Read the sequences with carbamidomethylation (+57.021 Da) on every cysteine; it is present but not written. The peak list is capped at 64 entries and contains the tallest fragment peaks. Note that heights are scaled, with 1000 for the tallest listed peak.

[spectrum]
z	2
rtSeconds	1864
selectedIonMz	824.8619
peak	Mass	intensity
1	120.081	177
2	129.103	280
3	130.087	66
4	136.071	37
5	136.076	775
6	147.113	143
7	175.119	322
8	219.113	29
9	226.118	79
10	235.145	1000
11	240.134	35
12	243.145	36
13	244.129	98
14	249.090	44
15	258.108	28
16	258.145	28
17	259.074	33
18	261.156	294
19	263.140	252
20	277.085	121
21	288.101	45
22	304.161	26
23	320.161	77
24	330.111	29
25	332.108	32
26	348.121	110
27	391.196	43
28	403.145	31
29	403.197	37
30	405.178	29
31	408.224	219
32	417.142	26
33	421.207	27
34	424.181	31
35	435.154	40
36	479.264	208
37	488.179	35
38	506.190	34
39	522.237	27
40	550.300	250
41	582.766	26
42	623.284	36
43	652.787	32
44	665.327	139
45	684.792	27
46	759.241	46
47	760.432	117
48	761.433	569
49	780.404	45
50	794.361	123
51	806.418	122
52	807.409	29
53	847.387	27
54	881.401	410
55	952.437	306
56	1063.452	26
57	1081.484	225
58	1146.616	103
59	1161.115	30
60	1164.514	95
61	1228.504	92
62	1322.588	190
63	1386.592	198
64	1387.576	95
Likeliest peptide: YVGTM[+15.9949]EASEDAAFNK, 99%
Mods: oxidation on M5 | Monoisotopic mass: 1647.7087 Da | Precursor error: +0.4 ppm | Organism: Homo sapiens | Residues the ladder does not order: Y1-V2, S8-E9
Ions assigned:
120.081	immonium F
129.103	y1-H2O
130.087	y1-NH3
136.076	immonium Y
147.113	y1
219.113	internal AF
235.145	a2
240.134	internal VGT-H2O
243.145	y2-H2O
244.129	y2-NH3
249.090	internal TM[+15.9949]
258.108	internal DAA
258.145	internal VGT
259.074	internal M[+15.9949]E-H2O
261.156	y2
263.140	b2
277.085	internal M[+15.9949]E
320.161	b3
330.111	internal M[+15.9949]EA-H2O
332.108	internal SED
348.121	internal M[+15.9949]EA
391.196	y3-NH3
403.145	internal ASED
403.197	b4-H2O
405.178	internal VGTM[+15.9949]
408.224	y3
421.207	b4
435.154	internal GTM[+15.9949]E
479.264	y4
550.300	y5
665.327	y6
684.792	y13-H2O++
881.401	y8
952.437	y9
1081.484	y10
1164.514	y11-CH4SO
1322.588	y13-CH4SO
1386.592	y13

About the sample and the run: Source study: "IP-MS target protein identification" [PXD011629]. The sample: material: SDS-PAGE gel band of immunoprecipitate; treatment: immunoprecipitation with monoclonal antibody; extract: antibody pull-down, in-gel digest. The digestion used trypsin. The fragmentation method was HCD.